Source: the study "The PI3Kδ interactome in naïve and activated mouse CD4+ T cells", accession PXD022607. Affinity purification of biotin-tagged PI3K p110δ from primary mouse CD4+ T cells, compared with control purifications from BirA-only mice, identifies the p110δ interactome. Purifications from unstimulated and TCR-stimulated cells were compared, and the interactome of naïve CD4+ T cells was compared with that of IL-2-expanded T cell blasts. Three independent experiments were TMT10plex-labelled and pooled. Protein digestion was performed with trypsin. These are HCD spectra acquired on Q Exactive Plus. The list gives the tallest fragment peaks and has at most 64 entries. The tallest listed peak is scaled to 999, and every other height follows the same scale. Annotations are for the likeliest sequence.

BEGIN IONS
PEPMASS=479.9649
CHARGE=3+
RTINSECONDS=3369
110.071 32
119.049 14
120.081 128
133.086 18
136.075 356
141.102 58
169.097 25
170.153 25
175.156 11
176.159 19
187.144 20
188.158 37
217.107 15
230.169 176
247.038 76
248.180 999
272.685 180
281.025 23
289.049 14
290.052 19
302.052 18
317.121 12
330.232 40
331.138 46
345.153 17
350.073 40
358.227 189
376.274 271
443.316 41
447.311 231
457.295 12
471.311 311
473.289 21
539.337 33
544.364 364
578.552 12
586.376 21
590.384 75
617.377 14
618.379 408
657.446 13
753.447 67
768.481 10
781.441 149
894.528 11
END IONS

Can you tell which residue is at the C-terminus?
K = lysine.

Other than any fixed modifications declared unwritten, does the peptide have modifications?
Yes, record a TMT 6/10/11-plex tag on the N-terminus and a TMT 6/10/11-plex tag on K8.

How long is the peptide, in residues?
8 amino acid residues.

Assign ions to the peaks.
y1	376.274
y2	447.311
y3	544.364
y3²⁺	272.685
y4	657.446
b1	358.227
b2	471.311
b3	618.379
b4	781.441
b5	894.528
a1	330.232
a2	443.316
a3	590.384
a4	753.447
internal PA-CO	141.102
internal PA	169.097
imm. F	120.081
imm. Y	136.075
cleaved tag	230.169

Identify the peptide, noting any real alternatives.
* (tmt)-QLFYLPAK(tmt) - 0.99

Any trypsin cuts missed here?
There are none.

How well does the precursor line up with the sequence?
Since the calculated m/z is 479.9672, the error works out to -4.8 ppm.